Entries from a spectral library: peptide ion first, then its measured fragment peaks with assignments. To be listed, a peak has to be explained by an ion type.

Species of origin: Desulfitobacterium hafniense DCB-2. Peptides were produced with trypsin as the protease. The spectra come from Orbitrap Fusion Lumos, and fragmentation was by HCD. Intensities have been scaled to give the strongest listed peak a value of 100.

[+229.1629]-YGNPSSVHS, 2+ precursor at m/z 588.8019
> 110.072 (100) imm. H
> 225.100 (32) y2-H2O
> 230.172 (30) intact tag
> 237.137 (3) internal VH
> 243.111 (39) y2
> 254.116 (3) internal PSS-H2O
> 272.127 (3) internal PSS
> 365.242 (5) a1
> 393.238 (9) b1
> 450.260 (11) b2
> 536.310 (11) a3
> 564.304 (75) b3
> 661.358 (6) b4
> 720.396 (13) a5
> 730.379 (7) b5-H2O
> 748.390 (27) b5
> 807.428 (37) a6
> 817.412 (35) b6-H2O
> 835.423 (60) b6
> 906.497 (20) a7
> 916.482 (6) b7-H2O
> 934.491 (15) b7
Estimated confidence: 0.99